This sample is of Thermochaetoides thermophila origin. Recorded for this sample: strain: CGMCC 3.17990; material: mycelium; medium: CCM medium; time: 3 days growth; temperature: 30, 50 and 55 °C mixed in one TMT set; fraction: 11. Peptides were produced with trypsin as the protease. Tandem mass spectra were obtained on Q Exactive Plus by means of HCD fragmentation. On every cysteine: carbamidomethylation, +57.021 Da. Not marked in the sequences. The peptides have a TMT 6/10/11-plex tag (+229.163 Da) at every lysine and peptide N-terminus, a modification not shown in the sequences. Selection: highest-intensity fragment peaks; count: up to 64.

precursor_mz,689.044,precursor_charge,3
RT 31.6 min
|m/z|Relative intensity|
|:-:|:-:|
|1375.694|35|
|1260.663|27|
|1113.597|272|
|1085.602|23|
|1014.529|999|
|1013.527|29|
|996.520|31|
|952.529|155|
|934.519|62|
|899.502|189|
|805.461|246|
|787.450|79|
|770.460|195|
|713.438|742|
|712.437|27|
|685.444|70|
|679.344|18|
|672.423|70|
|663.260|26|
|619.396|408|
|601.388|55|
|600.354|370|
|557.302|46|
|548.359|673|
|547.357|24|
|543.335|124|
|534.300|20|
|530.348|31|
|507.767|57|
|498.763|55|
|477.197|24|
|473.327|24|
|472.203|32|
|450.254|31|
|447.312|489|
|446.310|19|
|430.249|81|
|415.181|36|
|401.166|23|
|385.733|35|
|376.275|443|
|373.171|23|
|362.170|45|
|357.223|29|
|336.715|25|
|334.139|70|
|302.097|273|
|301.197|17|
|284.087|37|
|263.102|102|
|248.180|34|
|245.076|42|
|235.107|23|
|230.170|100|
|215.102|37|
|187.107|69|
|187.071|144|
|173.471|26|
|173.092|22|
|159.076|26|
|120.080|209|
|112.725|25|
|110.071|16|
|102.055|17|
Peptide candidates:
1) AELGIGEDVFDAATAK (99%)
Calculated mass: 2064.1145 Da; Cleavages seen: 14 of 15; Source protein: Nuclear distribution protein PAC1 (PAC1, G0S3A8); Order taken from the database: A1-E2
Assigned peaks:
* 1014.529 = b8
* 713.438 = b5
* 548.359 = y3
* 447.312 = y2
* 376.275 = y1
* 619.396 = y4
* 600.354 = b4
* 302.097 = int. GED
* 1113.597 = b9
* 805.461 = y6
* 120.080 = imm. F
* 770.460 = b6
* 899.502 = b7
* 952.529 = y7
* 187.071 = int. GE
* 543.335 = b3
* 263.102 = int. FD
* 230.170 = intact tag
* 430.249 = b2
* 787.450 = y6-H2O
* 685.444 = a5
* 672.423 = y5-H2O
* 334.139 = int. FDA
* 187.107 = int. DV-CO
* 934.519 = y7-H2O
* 601.388 = y4-H2O
* 362.170 = int. DVF
* 245.076 = int. ED
* 284.087 = int. GED-H2O
* 215.102 = int. DV
* 415.181 = int. IGED
* 1375.694 = b11
* 530.348 = y3-H2O
* 996.520 = b8-H2O
* 1260.663 = b10
* 159.076 = int. GE-CO
* 336.715 = y5-H2O++
* 477.197 = int. DVFD
* 235.107 = int. FD-CO
* 1085.602 = a9
* 401.166 = int. GEDV
* 173.092 = int. AT
* 301.197 = y4-H2O++
* 102.055 = imm. E